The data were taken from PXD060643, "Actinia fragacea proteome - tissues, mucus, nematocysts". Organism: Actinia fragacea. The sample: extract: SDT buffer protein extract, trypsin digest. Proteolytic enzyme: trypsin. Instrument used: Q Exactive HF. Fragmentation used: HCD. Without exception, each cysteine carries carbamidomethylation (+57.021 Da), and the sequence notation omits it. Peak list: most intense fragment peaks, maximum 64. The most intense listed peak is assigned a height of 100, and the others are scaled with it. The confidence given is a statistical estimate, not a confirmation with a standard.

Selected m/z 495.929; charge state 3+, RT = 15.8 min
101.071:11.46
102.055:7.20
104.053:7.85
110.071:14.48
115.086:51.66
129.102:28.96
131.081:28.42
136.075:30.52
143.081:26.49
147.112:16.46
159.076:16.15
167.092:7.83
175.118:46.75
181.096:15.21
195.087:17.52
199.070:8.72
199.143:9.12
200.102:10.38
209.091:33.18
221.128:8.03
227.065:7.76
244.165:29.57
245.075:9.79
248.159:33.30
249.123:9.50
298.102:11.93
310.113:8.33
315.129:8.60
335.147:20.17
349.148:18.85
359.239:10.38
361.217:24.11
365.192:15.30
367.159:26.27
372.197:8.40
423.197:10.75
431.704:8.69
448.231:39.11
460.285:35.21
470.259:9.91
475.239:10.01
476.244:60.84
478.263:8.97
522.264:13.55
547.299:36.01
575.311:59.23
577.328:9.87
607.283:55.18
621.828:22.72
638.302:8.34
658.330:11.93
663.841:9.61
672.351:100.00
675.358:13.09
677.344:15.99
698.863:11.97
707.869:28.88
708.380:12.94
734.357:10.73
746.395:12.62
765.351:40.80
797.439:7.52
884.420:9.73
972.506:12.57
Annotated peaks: a2 115.086, b2 143.081, y1 175.118, b5-NH3²⁺ 249.123, y3 359.239, int. TNR 372.197, y4 460.285, y5 575.311, y11²⁺ 621.828, y12-NH3²⁺ 663.841, y12²⁺ 672.351, y13-H2O²⁺ 698.863, y13²⁺ 707.869, y9 972.506
Candidate: AATNRPNSVDTALR
ID confidence: secure
Molecular formula: C60H104N22O22 | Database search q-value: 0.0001 | Precursor neutral mass: 1484.765 Da